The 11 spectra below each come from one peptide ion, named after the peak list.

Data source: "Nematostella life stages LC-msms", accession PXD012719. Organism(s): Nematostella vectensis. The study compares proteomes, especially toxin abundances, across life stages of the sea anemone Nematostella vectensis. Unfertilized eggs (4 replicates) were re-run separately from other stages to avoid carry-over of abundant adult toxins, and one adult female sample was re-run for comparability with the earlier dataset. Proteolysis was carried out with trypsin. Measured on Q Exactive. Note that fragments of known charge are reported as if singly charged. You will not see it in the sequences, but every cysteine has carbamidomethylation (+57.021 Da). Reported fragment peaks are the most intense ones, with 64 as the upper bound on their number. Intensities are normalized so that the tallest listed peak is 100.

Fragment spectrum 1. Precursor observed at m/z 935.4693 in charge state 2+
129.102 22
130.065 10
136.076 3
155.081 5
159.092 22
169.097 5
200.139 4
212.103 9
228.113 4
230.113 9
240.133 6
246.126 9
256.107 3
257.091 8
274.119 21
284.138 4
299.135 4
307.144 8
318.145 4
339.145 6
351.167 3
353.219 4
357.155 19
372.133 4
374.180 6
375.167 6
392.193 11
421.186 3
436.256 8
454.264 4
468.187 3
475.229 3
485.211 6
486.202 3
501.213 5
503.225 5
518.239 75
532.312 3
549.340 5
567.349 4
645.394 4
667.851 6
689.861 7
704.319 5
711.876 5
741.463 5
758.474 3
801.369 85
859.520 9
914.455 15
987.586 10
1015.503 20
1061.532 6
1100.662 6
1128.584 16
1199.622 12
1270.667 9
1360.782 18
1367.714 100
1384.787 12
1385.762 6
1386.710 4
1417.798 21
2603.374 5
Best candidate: WSTQPAALTLPWPNCK
Estimated confidence: firm, 99%
Fragment assignments: 129.102 (y1-H2O) | 159.092 (imm. W) | 169.097 (PA internal) | 212.103 (PN internal) | 230.113 (TQ internal) | 240.133 (PAA internal) | 246.126 (a2) | 256.107 (b2-H2O) | 274.119 (b2) | 284.138 (PW internal) | 307.144 (y2) | 353.219 (PAAL internal) | 357.155 (b3-H2O) | 372.133 (PNC internal) | 375.167 (b3) | 421.186 (y3) | 454.264 (PAALT internal) | 475.229 (a4) | 485.211 (b4-H2O) | 486.202 (b4-NH3) | 501.213 (y4-NH3) | 503.225 (b4) | 518.239 (y4) | 567.349 (PAALTL internal) | 704.319 (y5) | 801.369 (y6) | 914.455 (y7) | 1015.503 (y8) | 1128.584 (y9) | 1199.622 (y10) | 1270.667 (y11) | 1367.714 (y12)

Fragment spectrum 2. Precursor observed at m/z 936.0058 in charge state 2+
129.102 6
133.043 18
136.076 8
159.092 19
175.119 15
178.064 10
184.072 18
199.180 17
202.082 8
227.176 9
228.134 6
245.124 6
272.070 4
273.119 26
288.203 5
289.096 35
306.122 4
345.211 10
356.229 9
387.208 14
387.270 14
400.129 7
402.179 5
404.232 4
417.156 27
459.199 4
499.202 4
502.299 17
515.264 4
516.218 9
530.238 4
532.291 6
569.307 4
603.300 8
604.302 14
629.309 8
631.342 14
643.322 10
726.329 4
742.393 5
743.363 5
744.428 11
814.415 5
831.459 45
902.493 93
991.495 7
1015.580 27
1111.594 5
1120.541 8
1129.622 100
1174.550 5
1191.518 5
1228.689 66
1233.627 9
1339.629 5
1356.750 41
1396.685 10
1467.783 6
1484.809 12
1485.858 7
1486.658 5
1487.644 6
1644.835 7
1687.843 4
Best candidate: LICQQVNIASLEDVIR
Estimated confidence: firm, 99%
Fragment assignments: 133.043 (imm. C(cam)) | 175.119 (y1) | 199.180 (a2) | 227.176 (b2) | 228.134 (QV internal) | 288.203 (y2) | 289.096 (CQ internal) | 387.208 (b3) | 387.270 (y3) | 402.179 (ICQ internal) | 417.156 (CQQ internal) | 502.299 (y4) | 515.264 (b4) | 530.238 (ICQQ internal) | 631.342 (y5) | 643.322 (b5) | 742.393 (b6) | 744.428 (y6) | 831.459 (y7) | 902.493 (y8) | 1015.580 (y9) | 1129.622 (y10) | 1228.689 (y11) | 1356.750 (y12) | 1467.783 (y13-NH3) | 1484.809 (y13) | 1644.835 (y14)

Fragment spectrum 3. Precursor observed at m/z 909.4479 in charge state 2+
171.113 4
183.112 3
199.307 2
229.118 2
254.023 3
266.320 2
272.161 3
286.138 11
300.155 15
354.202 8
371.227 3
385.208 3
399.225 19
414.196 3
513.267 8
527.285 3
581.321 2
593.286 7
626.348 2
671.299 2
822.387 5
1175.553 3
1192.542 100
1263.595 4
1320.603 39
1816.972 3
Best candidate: IGEVVGAPGSEGTAASSSNK
Estimated confidence: good, 90%
Fragment assignments: 171.113 (b2) | 229.118 (EV internal) | 272.161 (a3) | 286.138 (GEV internal) | 300.155 (b3) | 371.227 (a4) | 385.208 (GEVV internal) | 399.225 (b4) | 593.286 (y6) | 626.348 (b7) | 822.387 (y9) | 1192.542 (y13) | 1263.595 (y14) | 1320.603 (y15)

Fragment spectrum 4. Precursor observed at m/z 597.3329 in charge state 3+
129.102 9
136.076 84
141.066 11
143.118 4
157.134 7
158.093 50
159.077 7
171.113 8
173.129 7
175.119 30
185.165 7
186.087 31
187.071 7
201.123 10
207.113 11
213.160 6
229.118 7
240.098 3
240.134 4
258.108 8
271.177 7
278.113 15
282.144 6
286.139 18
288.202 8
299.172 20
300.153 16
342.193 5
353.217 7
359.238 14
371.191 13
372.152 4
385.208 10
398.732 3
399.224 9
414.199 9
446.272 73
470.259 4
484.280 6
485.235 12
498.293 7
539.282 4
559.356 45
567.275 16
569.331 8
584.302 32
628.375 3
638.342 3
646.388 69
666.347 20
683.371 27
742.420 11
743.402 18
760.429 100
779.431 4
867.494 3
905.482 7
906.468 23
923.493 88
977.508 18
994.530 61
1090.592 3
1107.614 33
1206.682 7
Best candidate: NALDAVVLAYNSISALR
Estimated confidence: firm, 99%
Fragment assignments: 136.076 (imm. Y) | 141.066 (SA-H2O internal) | 143.118 (AV-CO internal) | 158.093 (a2) | 159.077 (SA internal) | 171.113 (AV internal) | 173.129 (SI-CO internal) | 175.119 (y1) | 185.165 (VL-CO internal) | 186.087 (b2) | 187.071 (DA internal) | 201.123 (SI internal) | 213.160 (VL internal) | 229.118 (LD internal) | 271.177 (a3) | 278.113 (YN internal) | 282.144 (b3-NH3) | 286.139 (DAV internal) | 288.202 (y2) | 299.172 (b3) | 300.153 (ALD internal) | 359.238 (y3) | 371.191 (ALDA internal) | 385.208 (DAVV internal) | 399.224 (LDAV internal) | 414.199 (b4) | 446.272 (y4) | 485.235 (b5) | 559.356 (y5) | 567.275 (b6-NH3) | 584.302 (b6) | 628.375 (y6-H2O) | 646.388 (y6) | 666.347 (b7-NH3) | 683.371 (b7) | 742.420 (y7-H2O) | 743.402 (y7-NH3) | 760.429 (y7) | 779.431 (b8-NH3) | 867.494 (b9) | 905.482 (y8-H2O) | 906.468 (y8-NH3) | 923.493 (y8) | 977.508 (y9-NH3) | 994.530 (y9) | 1090.592 (y10-NH3) | 1107.614 (y10) | 1206.682 (y11)

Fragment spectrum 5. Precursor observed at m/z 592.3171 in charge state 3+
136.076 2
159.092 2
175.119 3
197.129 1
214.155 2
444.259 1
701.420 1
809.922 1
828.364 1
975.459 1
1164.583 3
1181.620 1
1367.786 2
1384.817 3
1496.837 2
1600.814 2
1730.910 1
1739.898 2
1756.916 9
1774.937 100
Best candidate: CTELRVESVWALRR
Estimated confidence: good, 90%
Fragment assignments: 159.092 (imm. W) | 175.119 (y1) | 444.259 (y7++) | 701.420 (y5) | 975.459 (b8) | 1367.786 (y11-NH3) | 1384.817 (y11) | 1496.837 (y12-NH3) | 1600.814 (b13) | 1774.937 (p)

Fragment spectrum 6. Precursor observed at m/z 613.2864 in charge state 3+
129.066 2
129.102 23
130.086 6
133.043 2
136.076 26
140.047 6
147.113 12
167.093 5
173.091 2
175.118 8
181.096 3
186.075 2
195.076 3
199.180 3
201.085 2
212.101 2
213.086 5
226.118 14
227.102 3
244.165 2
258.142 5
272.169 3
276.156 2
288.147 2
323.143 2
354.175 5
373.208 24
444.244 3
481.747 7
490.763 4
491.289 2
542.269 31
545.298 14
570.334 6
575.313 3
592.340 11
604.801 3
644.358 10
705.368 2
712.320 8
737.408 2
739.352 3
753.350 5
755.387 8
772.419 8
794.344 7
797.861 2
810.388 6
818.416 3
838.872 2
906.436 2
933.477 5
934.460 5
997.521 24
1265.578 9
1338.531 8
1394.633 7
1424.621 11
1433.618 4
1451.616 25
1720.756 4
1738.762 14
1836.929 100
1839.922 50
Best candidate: VSEQESTDYFHSRPR
Estimated confidence: good, 90%
Fragment assignments: 136.076 (imm. Y) | 175.118 (y1) | 272.169 (y2) | 481.747 (y7++) | 1394.633 (y11) | 1720.756 (y14-H2O) | 1738.762 (y14)

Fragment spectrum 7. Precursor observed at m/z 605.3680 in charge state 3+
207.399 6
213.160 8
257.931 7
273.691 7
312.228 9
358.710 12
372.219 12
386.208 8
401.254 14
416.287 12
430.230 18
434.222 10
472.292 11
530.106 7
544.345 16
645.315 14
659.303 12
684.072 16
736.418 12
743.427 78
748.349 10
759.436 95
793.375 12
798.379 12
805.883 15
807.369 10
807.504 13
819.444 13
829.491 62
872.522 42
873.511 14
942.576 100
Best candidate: SIYRVPLLLSQQGLVK
Estimated confidence: good, 90%
Fragment assignments: 213.160 (LV internal) | 358.710 (b6++) | 416.287 (y4) | 544.345 (y5) | 759.436 (y7) | 829.491 (b7) | 872.522 (y8) | 942.576 (b8)

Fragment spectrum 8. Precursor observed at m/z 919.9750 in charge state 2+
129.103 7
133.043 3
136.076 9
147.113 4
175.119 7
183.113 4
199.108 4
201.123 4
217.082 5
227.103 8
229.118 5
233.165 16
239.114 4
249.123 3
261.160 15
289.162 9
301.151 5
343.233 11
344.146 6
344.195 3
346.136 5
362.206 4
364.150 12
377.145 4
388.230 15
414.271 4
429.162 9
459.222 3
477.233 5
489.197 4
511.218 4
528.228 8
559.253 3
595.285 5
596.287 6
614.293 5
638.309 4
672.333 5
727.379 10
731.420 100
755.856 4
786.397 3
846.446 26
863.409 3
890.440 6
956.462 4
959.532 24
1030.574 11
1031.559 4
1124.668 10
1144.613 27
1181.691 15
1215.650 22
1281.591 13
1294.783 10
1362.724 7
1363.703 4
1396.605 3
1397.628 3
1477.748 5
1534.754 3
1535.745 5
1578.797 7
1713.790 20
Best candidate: IFTDFANALDPFVVNR
Estimated confidence: firm, 99%
Fragment assignments: 175.119 (y1) | 201.123 (LD-CO internal) | 217.082 (TD internal) | 229.118 (LD internal) | 233.165 (a2) | 249.123 (FT internal) | 261.160 (b2) | 289.162 (y2) | 344.195 (b3-H2O) | 362.206 (b3) | 364.150 (FTD internal) | 388.230 (y3) | 459.222 (b4-H2O) | 477.233 (b4) | 511.218 (FTDF internal) | 731.420 (y6) | 846.446 (y7) | 959.532 (y8) | 1030.574 (y9) | 1144.613 (y10) | 1215.650 (y11) | 1362.724 (y12) | 1477.748 (y13) | 1578.797 (y14)

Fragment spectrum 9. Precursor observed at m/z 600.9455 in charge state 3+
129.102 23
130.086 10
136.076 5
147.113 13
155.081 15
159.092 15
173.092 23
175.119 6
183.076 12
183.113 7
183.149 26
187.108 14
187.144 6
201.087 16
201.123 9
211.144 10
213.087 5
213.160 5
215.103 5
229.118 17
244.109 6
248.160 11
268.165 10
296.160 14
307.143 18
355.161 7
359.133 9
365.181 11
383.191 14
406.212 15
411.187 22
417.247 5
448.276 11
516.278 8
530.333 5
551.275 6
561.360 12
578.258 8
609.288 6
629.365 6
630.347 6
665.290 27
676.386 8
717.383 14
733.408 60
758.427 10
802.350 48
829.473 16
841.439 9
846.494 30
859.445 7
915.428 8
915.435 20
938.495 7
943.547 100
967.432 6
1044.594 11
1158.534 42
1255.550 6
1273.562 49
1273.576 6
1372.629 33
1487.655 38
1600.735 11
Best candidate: EALDVDGWLHSGDVCK
Estimated confidence: firm, 99%
Fragment assignments: 129.102 (y1-H2O) | 130.086 (y1-NH3) | 147.113 (y1) | 159.092 (imm. W) | 173.092 (a2) | 183.076 (b2-H2O) | 187.108 (DV-CO internal) | 201.087 (b2) | 201.123 (LD-CO internal) | 215.103 (DV internal) | 229.118 (LD internal) | 244.109 (GW internal) | 296.160 (b3-H2O) | 307.143 (y2) | 359.133 (DGW internal) | 406.212 (y3) | 411.187 (b4-H2O) | 578.258 (y5) | 665.290 (y6) | 802.350 (y7) | 915.435 (y8) | 1158.534 (y10) | 1255.550 (y11-H2O) | 1273.562 (y11) | 1372.629 (y12) | 1487.655 (y13) | 1600.735 (y14)

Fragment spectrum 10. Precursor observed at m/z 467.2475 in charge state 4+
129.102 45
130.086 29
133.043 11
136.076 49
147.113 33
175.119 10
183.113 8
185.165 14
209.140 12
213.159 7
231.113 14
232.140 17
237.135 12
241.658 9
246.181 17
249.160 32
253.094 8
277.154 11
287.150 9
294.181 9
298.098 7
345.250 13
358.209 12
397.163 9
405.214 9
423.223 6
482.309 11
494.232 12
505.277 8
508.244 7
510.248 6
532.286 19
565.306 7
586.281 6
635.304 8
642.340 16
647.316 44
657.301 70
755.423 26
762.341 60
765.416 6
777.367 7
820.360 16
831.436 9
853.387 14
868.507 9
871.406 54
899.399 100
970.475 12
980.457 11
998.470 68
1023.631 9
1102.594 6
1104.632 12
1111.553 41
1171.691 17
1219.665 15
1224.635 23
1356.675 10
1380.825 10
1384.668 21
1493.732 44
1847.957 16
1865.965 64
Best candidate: FRLDDDHVILCHVVK
Estimated confidence: firm, 99%
Fragment assignments: 129.102 (y1-H2O) | 130.086 (y1-NH3) | 133.043 (imm. C(cam)) | 147.113 (y1) | 185.165 (VI-CO internal) | 209.140 (HV-CO internal) | 213.159 (VI internal) | 237.135 (HV internal) | 241.658 (y4++) | 246.181 (y2) | 253.094 (DH internal) | 287.150 (b2-NH3) | 298.098 (CH internal) | 345.250 (y3) | 397.163 (CHV internal) | 482.309 (y4) | 510.248 (LCHV internal) | 532.286 (b4) | 642.340 (y5) | 647.316 (b5) | 755.423 (y6) | 762.341 (b6) | 868.507 (y7) | 871.406 (a7) | 899.399 (b7) | 970.475 (a8) | 980.457 (b8-H2O) | 998.470 (b8) | 1104.632 (y9) | 1111.553 (b9) | 1219.665 (y10) | 1224.635 (b10) | 1356.675 (a11) | 1384.668 (b11) | 1865.965 (p)

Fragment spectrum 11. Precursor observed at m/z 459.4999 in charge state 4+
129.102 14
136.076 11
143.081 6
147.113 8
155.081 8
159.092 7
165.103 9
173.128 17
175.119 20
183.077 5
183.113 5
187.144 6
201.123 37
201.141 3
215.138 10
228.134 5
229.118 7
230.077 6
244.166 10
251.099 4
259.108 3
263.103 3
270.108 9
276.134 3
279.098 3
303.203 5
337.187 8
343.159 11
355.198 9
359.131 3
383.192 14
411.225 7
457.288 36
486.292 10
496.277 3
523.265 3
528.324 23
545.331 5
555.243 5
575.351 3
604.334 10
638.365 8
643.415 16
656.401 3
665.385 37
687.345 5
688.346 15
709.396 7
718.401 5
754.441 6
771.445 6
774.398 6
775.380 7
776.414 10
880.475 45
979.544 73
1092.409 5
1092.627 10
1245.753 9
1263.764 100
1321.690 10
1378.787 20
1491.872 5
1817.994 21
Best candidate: EASILNDIVSQHAPGKR
Estimated confidence: firm, 99%
Fragment assignments: 175.119 (y1) | 183.077 (b2-H2O) | 270.108 (b3-H2O) | 343.159 (LND internal) | 383.192 (b4-H2O) | 457.288 (y4) | 496.277 (b5-H2O) | 528.324 (y5) | 604.334 (y11++) | 665.385 (y6) | 776.414 (y7-NH3) | 880.475 (y8) | 979.544 (y9) | 1092.627 (y10) | 1321.690 (y12)